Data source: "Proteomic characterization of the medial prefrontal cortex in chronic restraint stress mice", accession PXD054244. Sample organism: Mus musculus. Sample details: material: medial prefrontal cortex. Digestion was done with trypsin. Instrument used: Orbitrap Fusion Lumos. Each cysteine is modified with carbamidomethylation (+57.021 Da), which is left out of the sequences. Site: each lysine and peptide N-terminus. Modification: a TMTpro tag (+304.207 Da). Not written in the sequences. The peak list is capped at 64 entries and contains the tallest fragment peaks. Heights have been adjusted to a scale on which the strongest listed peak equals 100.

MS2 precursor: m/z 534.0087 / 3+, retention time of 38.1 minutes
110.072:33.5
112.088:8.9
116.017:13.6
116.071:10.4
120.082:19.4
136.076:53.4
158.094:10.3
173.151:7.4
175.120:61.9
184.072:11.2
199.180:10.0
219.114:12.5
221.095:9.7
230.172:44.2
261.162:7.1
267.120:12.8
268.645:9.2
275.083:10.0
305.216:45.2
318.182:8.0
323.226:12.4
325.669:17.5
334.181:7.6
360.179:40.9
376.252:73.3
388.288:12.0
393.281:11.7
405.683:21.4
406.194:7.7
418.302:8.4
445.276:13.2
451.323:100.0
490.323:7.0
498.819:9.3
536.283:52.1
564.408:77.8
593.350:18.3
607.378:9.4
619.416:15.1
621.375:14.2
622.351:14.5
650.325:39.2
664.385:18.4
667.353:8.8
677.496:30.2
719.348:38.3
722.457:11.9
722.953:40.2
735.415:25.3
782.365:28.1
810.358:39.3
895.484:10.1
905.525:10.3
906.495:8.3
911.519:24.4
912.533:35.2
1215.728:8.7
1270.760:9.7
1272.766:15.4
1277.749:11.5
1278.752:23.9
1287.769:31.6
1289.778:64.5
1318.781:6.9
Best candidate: LKEFSIVR
Match probability: 0.90
Modified residues: only the fixed ones
Formula: C62[13C]14H128N14[15N]4O18
Theoretical neutral mass: 1599.0005 Da
Precursor error: +2.3 ppm
Intensity explained: 12%
Bonds covered: 4 of 7
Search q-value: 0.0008
Protein: Leucine-rich repeat transmembrane protein FLRT2 (Flrt2, Q8BLU0)
Position in protein: 232-239
Protein's organism: Mus musculus
Neutral mass: 1599.004 Da
Stretches of unproven order: K2-E3, F4-S5, I6-V7
Peaks accounted for:
110.072:33.5 [none]
112.088:8.9 [imm(R-NH3)]
116.017:13.6 [none]
116.071:10.4 [none]
120.082:19.4 [imm(F)]
136.076:53.4 [none]
158.094:10.3 [y1-NH3]
173.151:7.4 [none]
175.120:61.9 [y1]
184.072:11.2 [none]
199.180:10.0 [none]
219.114:12.5 [none]
221.095:9.7 [none]
230.172:44.2 [none]
261.162:7.1 [none]
267.120:12.8 [none]
268.645:9.2 [none]
275.083:10.0 [none]
305.216:45.2 [cleaved tag]
318.182:8.0 [none]
323.226:12.4 [none]
325.669:17.5 [none]
334.181:7.6 [none]
360.179:40.9 [none]
376.252:73.3 [none]
388.288:12.0 [none]
393.281:11.7 [none]
405.683:21.4 [none]
406.194:7.7 [none]
418.302:8.4 [b1]
445.276:13.2 [none]
451.323:100.0 [none]
490.323:7.0 [b3++]
498.819:9.3 [none]
536.283:52.1 [none]
564.408:77.8 [none]
593.350:18.3 [none]
607.378:9.4 [b5++]
619.416:15.1 [none]
621.375:14.2 [y5]
622.351:14.5 [none]
650.325:39.2 [none]
664.385:18.4 [none]
667.353:8.8 [none]
677.496:30.2 [none]
719.348:38.3 [none]
722.457:11.9 [none]
722.953:40.2 [none]
735.415:25.3 [none]
782.365:28.1 [none]
810.358:39.3 [none]
895.484:10.1 [none]
905.525:10.3 [none]
906.495:8.3 [none]
911.519:24.4 [none]
912.533:35.2 [none]
1215.728:8.7 [none]
1270.760:9.7 [none]
1272.766:15.4 [none]
1277.749:11.5 [none]
1278.752:23.9 [none]
1287.769:31.6 [none]
1289.778:64.5 [none]
1318.781:6.9 [none]